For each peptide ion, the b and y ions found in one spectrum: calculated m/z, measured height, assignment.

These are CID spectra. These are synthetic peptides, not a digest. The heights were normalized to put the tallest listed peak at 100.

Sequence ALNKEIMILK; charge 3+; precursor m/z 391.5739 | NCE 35
147.113	4	y(1)
185.128	15	b(2)
187.144	2	y(3)++
252.664	10	y(4)++
260.197	9	y(2)
278.658	6	b(5)++
309.206	4	y(5)++
335.200	13	b(6)++
373.281	39	y(3)
400.720	4	b(7)++
427.266	4	b(4)
437.775	4	y(7)++
457.262	5	b(8)++
494.797	100	y(8)++
504.321	32	y(4)
513.804	2	b(9)++
551.339	14	y(9)++
556.309	11	b(5)
617.405	4	y(5)
669.393	13	b(6)
800.433	2	b(7)

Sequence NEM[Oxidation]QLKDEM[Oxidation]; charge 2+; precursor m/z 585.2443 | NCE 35
166.053	6	y(1)
244.093	22	b(2)
295.096	8	y(2)
390.184	2	y(6)++
391.128	22	b(3)
410.123	23	y(3)
438.200	2	b(7)++
463.702	25	y(7)++
502.721	31	b(8)++
519.187	28	b(4)
528.223	19	y(8)++
538.218	100	y(4)
632.271	55	b(5)
651.302	47	y(5)
760.366	14	b(6)
779.360	36	y(6)
875.393	25	b(7)
926.396	41	y(7)
1004.435	72	b(8)

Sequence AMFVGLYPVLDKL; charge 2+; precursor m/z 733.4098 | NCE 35
260.197	12	y(2)
350.153	21	b(3)
375.224	15	y(3)
424.250	1	y(7)++
449.222	19	b(4)
480.792	1	y(8)++
488.308	27	y(4)
506.243	10	b(5)
558.837	5	y(10)++
587.376	5	y(5)
619.327	53	b(6)
632.371	57	y(11)++
667.862	7	b(12)++
684.429	94	y(6)
697.891	9	y(12)++
782.391	66	b(7)
847.492	64	y(7)
879.443	2	b(8)
960.576	21	y(8)
978.512	23	b(9)
1017.598	100	y(9)
1091.596	19	b(10)
1116.666	21	y(10)
1206.623	26	b(11)
1263.735	12	y(11)
1334.718	1	b(12)